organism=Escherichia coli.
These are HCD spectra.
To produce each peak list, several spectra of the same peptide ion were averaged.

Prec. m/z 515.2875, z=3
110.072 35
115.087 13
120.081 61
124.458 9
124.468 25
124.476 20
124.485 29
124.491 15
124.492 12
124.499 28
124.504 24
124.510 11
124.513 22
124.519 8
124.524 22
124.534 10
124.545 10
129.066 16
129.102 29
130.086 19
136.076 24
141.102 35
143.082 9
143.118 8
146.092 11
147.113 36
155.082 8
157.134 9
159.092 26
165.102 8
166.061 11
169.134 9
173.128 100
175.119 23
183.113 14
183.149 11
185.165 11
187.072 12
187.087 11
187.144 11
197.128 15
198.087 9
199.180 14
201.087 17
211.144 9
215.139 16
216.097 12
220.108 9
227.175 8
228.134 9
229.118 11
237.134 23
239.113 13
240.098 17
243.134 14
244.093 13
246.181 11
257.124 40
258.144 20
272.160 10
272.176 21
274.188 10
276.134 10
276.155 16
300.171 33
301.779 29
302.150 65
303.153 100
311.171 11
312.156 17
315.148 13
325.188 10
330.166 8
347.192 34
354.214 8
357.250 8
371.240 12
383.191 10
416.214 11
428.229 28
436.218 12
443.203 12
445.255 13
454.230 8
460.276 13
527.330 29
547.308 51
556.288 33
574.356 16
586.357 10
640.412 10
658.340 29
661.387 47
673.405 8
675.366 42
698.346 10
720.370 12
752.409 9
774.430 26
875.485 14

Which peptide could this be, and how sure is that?
LWQQITVQSLAEK
Confidence in the match: firm

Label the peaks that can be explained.
y1 147.113; y2 276.155; y3 347.192; y4 460.276; y5 547.308; y6 675.366; y7 774.430; y8 875.485; b2 300.171; b3 428.229; b4 556.288; y1-H2O 129.102; y1-NH3 130.086; y2-H2O 258.144; y3-NH3 330.166; y6-NH3 658.340; b6-H2O 752.409; a2 272.176; internal SLA 272.160; internal TVQS 416.214; internal WQQ 443.203; Imm-W 159.092